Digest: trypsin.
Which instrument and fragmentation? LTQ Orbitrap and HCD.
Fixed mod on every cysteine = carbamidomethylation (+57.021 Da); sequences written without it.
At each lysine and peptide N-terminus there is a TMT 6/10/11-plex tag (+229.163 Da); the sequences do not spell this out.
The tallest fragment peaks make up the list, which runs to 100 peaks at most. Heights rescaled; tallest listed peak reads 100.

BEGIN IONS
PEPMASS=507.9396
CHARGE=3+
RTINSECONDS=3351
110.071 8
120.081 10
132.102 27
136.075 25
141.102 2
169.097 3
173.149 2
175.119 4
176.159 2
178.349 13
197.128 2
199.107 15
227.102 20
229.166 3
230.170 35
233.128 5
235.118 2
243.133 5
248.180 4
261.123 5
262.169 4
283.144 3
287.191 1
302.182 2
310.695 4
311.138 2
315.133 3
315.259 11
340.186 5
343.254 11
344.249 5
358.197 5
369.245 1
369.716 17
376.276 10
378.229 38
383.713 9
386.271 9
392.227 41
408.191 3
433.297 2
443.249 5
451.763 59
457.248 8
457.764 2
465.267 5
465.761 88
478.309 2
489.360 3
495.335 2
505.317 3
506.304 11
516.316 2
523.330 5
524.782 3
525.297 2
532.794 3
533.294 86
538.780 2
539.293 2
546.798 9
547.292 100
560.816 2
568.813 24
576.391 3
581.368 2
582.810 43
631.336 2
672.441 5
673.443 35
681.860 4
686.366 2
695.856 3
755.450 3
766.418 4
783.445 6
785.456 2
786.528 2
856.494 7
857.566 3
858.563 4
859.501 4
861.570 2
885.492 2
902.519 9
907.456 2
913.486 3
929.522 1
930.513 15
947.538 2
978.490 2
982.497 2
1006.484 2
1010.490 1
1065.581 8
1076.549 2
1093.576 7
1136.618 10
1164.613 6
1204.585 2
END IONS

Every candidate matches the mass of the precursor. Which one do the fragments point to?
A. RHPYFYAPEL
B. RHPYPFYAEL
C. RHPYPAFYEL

Answer: A
Count of matched b and y ions: 16 for A, 9 for B and 9 for C.

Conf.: high
Assignments:
H immonium 110.071
F immonium 120.081
y1 132.102
Y immonium 136.075
int(AP-CO) 141.102
int(AP) 169.097
int(PE-CO) 199.107
int(PE) 227.102
intact tag 230.170
int(PY-CO) 233.128
int(HP) 235.118
y2-H2O 243.133
int(PY) 261.123
b2^2 262.169
int(YF-CO) 283.144
b3-NH3^2 302.182
b3^2 310.695
int(YF) 311.138
y3-H2O 340.186
y3 358.197
b4-NH3^2 383.713
b1 386.271
b4^2 392.227
int(PYF) 408.191
b5-NH3^2 457.248
b5^2 465.761
a2 495.335
b2-H2O 505.317
b2-NH3 506.304
b2 523.330
b6-NH3^2 538.780
b6^2 547.292
b7^2 582.810
b8^2 631.336
b9^2 695.856
a4 755.450
b4-NH3 766.418
b4 783.445
a5 902.519
b5-NH3 913.486
b5 930.513
a6 1065.581
b6-NH3 1076.549
b6 1093.576
a7 1136.618
b7 1164.613